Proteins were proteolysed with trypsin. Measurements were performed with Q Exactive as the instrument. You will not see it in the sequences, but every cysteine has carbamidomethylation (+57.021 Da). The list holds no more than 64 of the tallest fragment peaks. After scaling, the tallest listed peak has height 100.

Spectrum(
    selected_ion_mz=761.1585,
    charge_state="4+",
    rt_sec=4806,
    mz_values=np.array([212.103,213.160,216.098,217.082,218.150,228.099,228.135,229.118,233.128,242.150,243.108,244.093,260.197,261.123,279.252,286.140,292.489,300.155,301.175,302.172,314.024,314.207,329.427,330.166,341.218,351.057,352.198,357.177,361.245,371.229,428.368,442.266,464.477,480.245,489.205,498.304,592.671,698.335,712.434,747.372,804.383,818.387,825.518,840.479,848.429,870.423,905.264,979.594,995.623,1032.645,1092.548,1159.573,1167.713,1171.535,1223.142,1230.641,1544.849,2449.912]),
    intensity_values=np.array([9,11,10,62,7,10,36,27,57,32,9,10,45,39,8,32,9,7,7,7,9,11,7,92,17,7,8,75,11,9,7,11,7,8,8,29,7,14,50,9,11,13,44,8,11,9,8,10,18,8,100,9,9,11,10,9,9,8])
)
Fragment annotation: 260.197 is y2 +LK | 361.245 is y3 +T | 498.304 is y4 +H | 712.434 is y6 +TL | 825.518 is y7 +L | 995.623 is y9 +GL | 1167.713 is y11 +AT | 242.150 is b3 +AGI | 357.177 is b4 +D | 286.140 is int GID | 352.198 is int TLH
Candidates:
  AGIDLQTGTSTQEITKDDATGLLTLHTLK | good, 90%
PTMs: none
Elemental formula: C130H221N35O48
Explained intensity: 31%
Backbone bonds with an ion: 9 of 28
Residues whose order the peaks leave open: A1-I3, L5-D18, A19-T20, G21-L22, T24-L25, L28-K29